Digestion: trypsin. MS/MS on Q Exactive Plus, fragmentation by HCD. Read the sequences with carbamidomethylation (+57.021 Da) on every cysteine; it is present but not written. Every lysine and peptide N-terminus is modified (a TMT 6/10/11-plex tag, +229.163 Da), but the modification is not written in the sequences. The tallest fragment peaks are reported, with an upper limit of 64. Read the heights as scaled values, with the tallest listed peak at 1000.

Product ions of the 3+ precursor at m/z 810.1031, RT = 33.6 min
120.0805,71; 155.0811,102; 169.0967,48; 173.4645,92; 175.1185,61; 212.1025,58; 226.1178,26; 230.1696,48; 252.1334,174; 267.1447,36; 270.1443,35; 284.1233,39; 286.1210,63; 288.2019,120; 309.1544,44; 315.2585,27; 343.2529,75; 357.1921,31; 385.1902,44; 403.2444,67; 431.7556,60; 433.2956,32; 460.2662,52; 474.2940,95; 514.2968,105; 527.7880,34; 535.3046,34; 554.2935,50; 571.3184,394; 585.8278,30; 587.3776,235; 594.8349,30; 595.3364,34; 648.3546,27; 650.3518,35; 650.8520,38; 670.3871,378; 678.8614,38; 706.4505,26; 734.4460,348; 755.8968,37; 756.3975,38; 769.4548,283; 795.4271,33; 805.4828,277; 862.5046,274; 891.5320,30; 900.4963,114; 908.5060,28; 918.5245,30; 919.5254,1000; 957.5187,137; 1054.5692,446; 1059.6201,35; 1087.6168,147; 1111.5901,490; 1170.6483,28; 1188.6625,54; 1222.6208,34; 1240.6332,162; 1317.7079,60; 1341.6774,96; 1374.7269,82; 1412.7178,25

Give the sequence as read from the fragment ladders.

Neutral mass 2427.287 Da (precursor m/z 810.1031, 3+).

From the C-terminus, the y series, with water plus one proton (19.018) as its origin:
y1 175.1185: +156.1007 = R
y2 288.2019: +113.0834 = L/I
y4 514.2968: +226.0949 = tentatively E + P, order unknown
y5 571.3184: +57.0216 = G
y6 670.3871: +99.0687 = V
y7 769.4548: +99.0677 = V
y8 900.4963: +131.0415 = M
y9 957.5187: +57.0224 = G
y10 1054.5692: +97.0505 = P
y11 1111.5901: +57.0209 = G
y12 1240.6332: +129.0431 = E
y13 1341.6774: +101.0442 = T
y14 1412.7178: +71.0404 = A
Remainder from the last y ion to MH+: 1015.58 = unidentified residues

Take a proton (1.007) as the start and read the b series from the N-terminus:
b1 343.2529: +342.2456 = L/I with the terminal +229.16
b2 474.2940: +131.0411 = M
b3 587.3776: +113.0836 = L/I
b4 734.4460: +147.0684 = F
b5 805.4828: +71.0368 = A
b6 862.5046: +57.0218 = G
b7 919.5254: +57.0208 = G
b9 1087.6168: +168.0914 = tentatively A + P, order unknown
b10 1188.6625: +101.0457 = T
b11 1317.7079: +129.0454 = E
b12 1374.7269: +57.0190 = G

Between the cleavages of b 919.5254 and y 1412.7178, by the precursor mass: 97.06 = P

These singly charged ions give only part of the sequence: LMLFAGGPATEGPGMVVG<gap 226.0949>LR. L is written for L/I.

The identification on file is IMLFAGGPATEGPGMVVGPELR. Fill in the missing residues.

PE weighs 226.095, for the gap of 226.0949.
The peptide's calculated mass is 2427.286 Da.

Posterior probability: 0.99
What each peak is: imm(F) at 120.0805, int. GP at 155.0811, int. PA at 169.0967, y1 at 175.1185, int. GGP at 212.1025, int. GPA at 226.1178, tag ion at 230.1696, int. PAT-H2O at 252.1334, int. PAT at 270.1443, int. EGP at 284.1233, int. PGM at 286.1210, y2 at 288.2019, a1 at 315.2585, b1 at 343.2529, int. PGMV at 385.1902, b2 at 474.2940, y4 at 514.2968, y10²⁺ at 527.7880, y5-NH3 at 554.2935, y5 at 571.3184, b3 at 587.3776, y6 at 670.3871, a4 at 706.4505, b4 at 734.4460, y7 at 769.4548, b5 at 805.4828, b6 at 862.5046, a7 at 891.5320, y8 at 900.4963, b7 at 919.5254, y9 at 957.5187, y10 at 1054.5692, a9 at 1059.6201, b9 at 1087.6168, y11 at 1111.5901, b10-H2O at 1170.6483, b10 at 1188.6625, y12-H2O at 1222.6208, y12 at 1240.6332, b11 at 1317.7079, y13 at 1341.6774, b12 at 1374.7269, y14 at 1412.7178